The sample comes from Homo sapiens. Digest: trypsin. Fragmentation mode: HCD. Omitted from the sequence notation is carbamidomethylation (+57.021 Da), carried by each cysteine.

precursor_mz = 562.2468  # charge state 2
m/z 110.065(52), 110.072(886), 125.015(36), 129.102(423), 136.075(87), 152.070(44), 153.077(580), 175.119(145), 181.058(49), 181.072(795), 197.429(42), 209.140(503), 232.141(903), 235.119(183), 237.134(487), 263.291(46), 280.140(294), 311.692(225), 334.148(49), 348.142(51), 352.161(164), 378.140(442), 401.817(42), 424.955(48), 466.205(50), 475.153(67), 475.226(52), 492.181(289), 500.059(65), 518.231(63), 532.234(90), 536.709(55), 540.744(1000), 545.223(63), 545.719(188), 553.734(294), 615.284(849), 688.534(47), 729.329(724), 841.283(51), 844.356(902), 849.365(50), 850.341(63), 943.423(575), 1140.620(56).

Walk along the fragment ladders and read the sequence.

With m/z 562.2468 and charge 2+, the precursor has a neutral mass of 1122.479 Da.

y ions in order from the C-terminus, measured from water plus a proton (19.018):
y1 175.119: +156.101 = R
y2 232.141: +57.022 = G
y 518.231: +286.090 = a gap, left open
y 615.284: +97.053 = P
y 729.329: +114.045 = N
y 844.356: +115.027 = D
y 943.423: +99.067 = V
Difference between MH+ and the last y ion: 180.06 = H with the terminal +43.01

Stepping through the b ions from the N-terminus, beginning from a proton (1.007):
b1 181.072: +180.065 = H with the terminal +43.01
b2 280.140: +99.068 = V

These steps get as far as [Carbamyl]-HVDNP[286.090]GR, leaving the gaps open.

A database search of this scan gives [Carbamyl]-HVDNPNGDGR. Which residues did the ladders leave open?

The gap of 286.090 is NGD, calculated 286.091.
The whole peptide comes to 1122.480 Da, against 1122.479 measured.

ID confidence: 99%
Explained peaks: 110.072 [immonium H]; 153.077 [a1]; 175.119 [y1]; 181.072 [b1]; 232.141 [y2]; 280.140 [b2]; 492.181 [b4-NH3]; 518.231 [y5]; 553.734 [prec-NH3²⁺]; 615.284 [y6]; 729.329 [y7]; 844.356 [y8]; 943.423 [y9]